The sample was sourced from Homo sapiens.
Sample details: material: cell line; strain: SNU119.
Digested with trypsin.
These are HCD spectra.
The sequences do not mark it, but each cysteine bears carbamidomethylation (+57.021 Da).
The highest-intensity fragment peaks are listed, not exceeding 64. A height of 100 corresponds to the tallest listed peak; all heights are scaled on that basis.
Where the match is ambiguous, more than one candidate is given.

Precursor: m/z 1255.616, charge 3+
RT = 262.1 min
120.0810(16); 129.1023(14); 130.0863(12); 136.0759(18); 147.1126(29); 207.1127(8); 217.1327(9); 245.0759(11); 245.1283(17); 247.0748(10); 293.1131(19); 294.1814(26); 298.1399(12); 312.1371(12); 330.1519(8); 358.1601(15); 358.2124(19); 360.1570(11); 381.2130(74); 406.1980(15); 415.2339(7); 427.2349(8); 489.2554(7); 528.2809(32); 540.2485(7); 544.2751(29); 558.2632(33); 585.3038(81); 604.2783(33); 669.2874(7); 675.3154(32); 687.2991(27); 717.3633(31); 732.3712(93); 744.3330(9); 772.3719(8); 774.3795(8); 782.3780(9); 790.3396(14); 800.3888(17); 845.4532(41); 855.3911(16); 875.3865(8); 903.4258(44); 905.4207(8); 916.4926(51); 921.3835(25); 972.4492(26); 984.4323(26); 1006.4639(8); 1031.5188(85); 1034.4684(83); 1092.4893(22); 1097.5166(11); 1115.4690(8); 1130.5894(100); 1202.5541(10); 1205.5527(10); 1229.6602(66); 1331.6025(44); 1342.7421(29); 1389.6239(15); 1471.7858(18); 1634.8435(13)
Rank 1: MDIPFLGEMPAEPMTIDELYELVVDAIFGFSFK
ID confidence: very high
PTMs: none
Share of listed intensity explained: 82%
Backbone bonds with an ion: 23 of 32
Observed mass: 3763.826 Da
Order not fixed by the main ion series: M1-D2, P4-F5, P10-A11, P13-L19
Assignments: 1130.59 y10; 732.37 y6; 1031.52 y9; 1034.47 b9; 585.30 y5; 381.21 y3; 1229.66 y11; 916.49 y8; 903.43 b8; 1331.60 b12; 845.45 y7; 604.28 b5; 558.26 int PMTID; 675.32 int PFLGEM; 528.28 y4; 717.36 b6; 147.11 y1; 1342.74 y12; 544.28 int PFLGE; 687.30 int PMTIDE; 294.18 y2; 358.21 int IPF; 293.11 int YE; 1471.79 y13; 136.08 Y immonium; 245.13 int PF; 120.08 F immonium; 406.20 int ELY; 358.16 int IDE; 129.10 y1-H2O; 1634.84 y14; 298.14 int PAE; 130.09 y1-NH3; 245.08 int DE; 360.16 b3; 247.07 b2; 1202.55 b11; 217.13 int PF-CO; 774.38 b7; 415.23 int PFLG